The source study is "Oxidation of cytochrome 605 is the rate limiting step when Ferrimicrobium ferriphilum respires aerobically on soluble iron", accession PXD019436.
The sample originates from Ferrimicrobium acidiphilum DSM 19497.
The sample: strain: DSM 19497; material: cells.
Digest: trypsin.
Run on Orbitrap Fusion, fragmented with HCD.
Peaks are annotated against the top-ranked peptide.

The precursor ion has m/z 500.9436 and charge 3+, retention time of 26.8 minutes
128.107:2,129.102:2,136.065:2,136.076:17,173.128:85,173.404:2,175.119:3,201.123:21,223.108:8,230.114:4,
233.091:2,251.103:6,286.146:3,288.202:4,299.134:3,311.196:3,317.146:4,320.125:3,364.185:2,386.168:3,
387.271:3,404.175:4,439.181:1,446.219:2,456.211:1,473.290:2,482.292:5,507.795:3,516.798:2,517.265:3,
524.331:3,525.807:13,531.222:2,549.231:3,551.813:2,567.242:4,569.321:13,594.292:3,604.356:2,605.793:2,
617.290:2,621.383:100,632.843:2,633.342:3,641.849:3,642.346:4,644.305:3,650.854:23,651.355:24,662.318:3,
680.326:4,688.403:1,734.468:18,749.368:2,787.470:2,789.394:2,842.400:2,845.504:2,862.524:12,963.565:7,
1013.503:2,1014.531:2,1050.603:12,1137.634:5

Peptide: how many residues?
13 residues in total.

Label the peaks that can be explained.
y1 +R (175.12), y2 +L (288.20), y3 +V (387.27), y4 +H (524.33), y5 +P (621.38), y5++ (311.20), y6 +I (734.47), y7 +Q (862.52), y8 +T (963.57), y8++ (482.29), y9 +S (1050.60), y9++ (525.81), y10 +S (1137.63), y10++ (569.32), y11++ +Y (650.85), b2 +TV (201.12), b3 +Y (364.19), y5-NH3 (604.36), y7-NH3 (845.50), y8-H2O++ (473.29), y9-H2O++ (516.80), y11-H2O++ (641.85), y11-NH3++ (642.35), a2 (173.13), int YS-CO (223.11), int TQ (230.11), int YS-H2O (233.09), int YS (251.10), int STQ-H2O (299.13), int STQ (317.15), int SSTQ (404.18), int YSST (439.18), immonium Y (136.08), y11++ 13C (651.36)

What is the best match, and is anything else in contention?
{"TVYSSTQIPHVLR": 0.99}